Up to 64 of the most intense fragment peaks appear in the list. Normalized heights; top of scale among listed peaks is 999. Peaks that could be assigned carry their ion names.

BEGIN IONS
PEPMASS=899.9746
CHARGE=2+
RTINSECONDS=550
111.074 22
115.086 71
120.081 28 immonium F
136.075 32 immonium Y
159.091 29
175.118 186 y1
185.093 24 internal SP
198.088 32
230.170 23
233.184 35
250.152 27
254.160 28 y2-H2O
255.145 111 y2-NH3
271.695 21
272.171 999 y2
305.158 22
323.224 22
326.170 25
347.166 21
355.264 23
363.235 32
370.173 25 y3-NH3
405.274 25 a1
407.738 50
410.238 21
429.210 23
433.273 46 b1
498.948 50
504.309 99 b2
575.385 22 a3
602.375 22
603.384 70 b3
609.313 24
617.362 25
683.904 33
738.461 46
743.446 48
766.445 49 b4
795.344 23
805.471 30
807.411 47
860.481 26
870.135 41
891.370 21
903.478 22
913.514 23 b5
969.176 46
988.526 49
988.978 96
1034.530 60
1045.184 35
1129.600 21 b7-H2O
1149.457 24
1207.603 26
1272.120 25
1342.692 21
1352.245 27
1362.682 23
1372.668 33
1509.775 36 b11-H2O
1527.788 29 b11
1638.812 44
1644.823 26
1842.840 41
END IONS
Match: [TMTpro]-QAVYFFSPAPDPR
Confidence: very high
Close rivals: none
Modifications: a TMTpro tag on the N-terminus | Molecular formula: C79[13C]7H124N18[15N]2O22 | Theoretical neutral mass: 1797.9375 Da | Error: -1.6 ppm | Protein match: Protein arginine N-methyltransferase 7 (PRMT7, Q9NVM4) | Protein positions: 647-659 | Taxon: Homo sapiens | Precursor neutral mass: 1797.935 Da | Residues whose order the peaks leave open: F6-D11

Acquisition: Taxonomy: Homo sapiens. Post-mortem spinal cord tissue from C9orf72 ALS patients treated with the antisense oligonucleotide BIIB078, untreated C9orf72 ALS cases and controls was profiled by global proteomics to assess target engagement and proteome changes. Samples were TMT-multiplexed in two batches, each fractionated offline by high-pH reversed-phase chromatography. Experimental condition: run type: fraction series; material: spinal cord tissue; extract: high-pH reversed-phase peptide fraction; fraction: 06. Protease for the digest: trypsin. The peptide ions were fragmented by HCD; the mass spectrometer was Orbitrap Astral.